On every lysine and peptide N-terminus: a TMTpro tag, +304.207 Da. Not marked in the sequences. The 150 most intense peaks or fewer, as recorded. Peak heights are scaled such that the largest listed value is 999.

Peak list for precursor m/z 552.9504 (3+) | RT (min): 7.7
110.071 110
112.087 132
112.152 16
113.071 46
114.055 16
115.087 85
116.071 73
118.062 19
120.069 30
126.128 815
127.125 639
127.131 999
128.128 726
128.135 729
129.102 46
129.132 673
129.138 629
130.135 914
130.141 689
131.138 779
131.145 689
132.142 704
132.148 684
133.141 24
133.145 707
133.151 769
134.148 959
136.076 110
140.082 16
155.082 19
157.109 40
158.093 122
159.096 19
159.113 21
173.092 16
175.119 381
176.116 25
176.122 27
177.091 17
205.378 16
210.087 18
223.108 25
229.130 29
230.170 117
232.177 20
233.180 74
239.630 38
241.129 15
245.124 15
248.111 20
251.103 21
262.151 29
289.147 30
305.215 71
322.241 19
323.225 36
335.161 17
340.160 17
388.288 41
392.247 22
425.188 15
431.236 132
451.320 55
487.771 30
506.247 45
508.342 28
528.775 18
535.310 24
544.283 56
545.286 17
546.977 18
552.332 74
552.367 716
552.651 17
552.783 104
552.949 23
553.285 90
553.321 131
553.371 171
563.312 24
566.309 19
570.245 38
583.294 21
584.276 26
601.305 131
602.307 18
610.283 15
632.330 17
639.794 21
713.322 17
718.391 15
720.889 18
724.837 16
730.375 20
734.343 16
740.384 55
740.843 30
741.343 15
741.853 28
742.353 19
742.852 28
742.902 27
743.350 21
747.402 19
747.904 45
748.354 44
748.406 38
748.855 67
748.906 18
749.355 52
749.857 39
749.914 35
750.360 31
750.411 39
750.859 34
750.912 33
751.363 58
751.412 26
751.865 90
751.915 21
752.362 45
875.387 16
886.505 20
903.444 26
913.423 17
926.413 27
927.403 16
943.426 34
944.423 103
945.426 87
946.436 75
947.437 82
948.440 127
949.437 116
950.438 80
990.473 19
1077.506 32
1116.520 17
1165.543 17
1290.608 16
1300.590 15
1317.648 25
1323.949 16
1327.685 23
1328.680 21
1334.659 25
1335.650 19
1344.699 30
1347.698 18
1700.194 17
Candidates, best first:
1) GNSSSYRGPGQSR: probable, 90%
Mods: only the fixed ones | Formula: C61[13C]7H110N22[15N]2O24 | Calculated monoisotopic mass: 1655.8300 Da | Mass error: -0.4 ppm | Intensity explained: 74% | Bonds covered: 5 of 12 | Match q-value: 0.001 | Protein match: YLP motif-containing protein 1 (YLPM1, P49750) | Protein's organism: Homo sapiens | Precursor neutral mass: 1655.829 Da | Stretches of unproven order: G1-S3, S4-R7, P9-Q11
Matched peaks: 112.087 = immonium R-NH3 | 126.128 = tag reporter | 127.125 = tag reporter | 127.131 = tag reporter | 128.128 = tag reporter | 128.135 = tag reporter | 129.132 = tag reporter | 129.138 = tag reporter | 130.135 = tag reporter | 130.141 = tag reporter | 131.138 = tag reporter | 131.145 = tag reporter | 132.142 = tag reporter | 132.148 = tag reporter | 133.141 = tag reporter | 133.145 = tag reporter | 133.151 = tag reporter | 134.148 = tag reporter | 136.076 = immonium Y | 157.109 = y1-H2O | 158.093 = y1-NH3 | 159.096 = y1-NH3 iso1 | 175.119 = y1 | 176.122 = y1 iso1 | 245.124 = y2-NH3 | 262.151 = y2 | 305.215 = intact tag | 340.160 = GPGQ internal | 528.775 = b7^2 | 544.283 = y5 | 545.286 = y5 iso1 | 552.949 = prec^3 | 563.312 = b3 | 583.294 = y6-H2O | 584.276 = y6-NH3 | 601.305 = y6 | 602.307 = y6 iso1 | 632.330 = b4-H2O | 639.794 = y12-NH3^2 | 740.384 = y7-NH3 | 903.444 = y8-NH3 | 990.473 = y9-NH3 | 1077.506 = y10-NH3

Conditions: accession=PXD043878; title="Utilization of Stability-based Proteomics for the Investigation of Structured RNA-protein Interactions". Species: Homo sapiens. Recorded for this sample: strain: LNCaP; material: nuclear lysate. enzyme=trypsin. Acquisition details: instrument Orbitrap Exploris 480, fragmentation HCD.